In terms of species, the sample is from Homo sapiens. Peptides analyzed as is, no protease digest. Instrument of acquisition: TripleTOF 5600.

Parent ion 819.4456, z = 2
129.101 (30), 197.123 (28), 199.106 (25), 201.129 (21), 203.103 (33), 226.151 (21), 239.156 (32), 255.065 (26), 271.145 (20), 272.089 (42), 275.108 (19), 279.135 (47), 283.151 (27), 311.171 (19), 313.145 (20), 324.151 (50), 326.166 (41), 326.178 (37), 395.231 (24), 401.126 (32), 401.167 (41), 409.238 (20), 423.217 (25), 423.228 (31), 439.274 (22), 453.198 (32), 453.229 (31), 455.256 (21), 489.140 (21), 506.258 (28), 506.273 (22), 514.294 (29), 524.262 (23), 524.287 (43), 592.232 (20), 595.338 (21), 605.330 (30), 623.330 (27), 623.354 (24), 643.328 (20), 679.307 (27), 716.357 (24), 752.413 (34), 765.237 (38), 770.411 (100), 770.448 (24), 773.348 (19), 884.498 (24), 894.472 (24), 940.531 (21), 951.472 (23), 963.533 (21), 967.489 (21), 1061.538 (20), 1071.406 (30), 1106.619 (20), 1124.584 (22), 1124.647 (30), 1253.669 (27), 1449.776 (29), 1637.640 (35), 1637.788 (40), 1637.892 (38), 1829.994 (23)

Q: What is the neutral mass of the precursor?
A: 1636.877 Da, calculated as (m/z − 1.00728) × 2.

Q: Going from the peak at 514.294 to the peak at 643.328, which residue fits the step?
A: The residue matching the gap of 129.034 is glutamate (E), residue mass 129.043.

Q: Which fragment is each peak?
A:
- 514.294: y5
- 643.328: y6
- 324.151: b3
- 423.228: b4
- 524.262: b5
- 623.330: b6
- 770.411: b7
- 1124.584: b10
- 1449.776: b13
- 506.258: b5-H2O
- 605.330: b6-H2O
- 395.231: a4

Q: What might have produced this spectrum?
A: PPEVTVFPKEPVELG, 99%

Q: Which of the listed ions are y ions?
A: y5 and y6.

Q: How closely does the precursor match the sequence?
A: Calculated m/z: 819.4429; error: +3.3 ppm.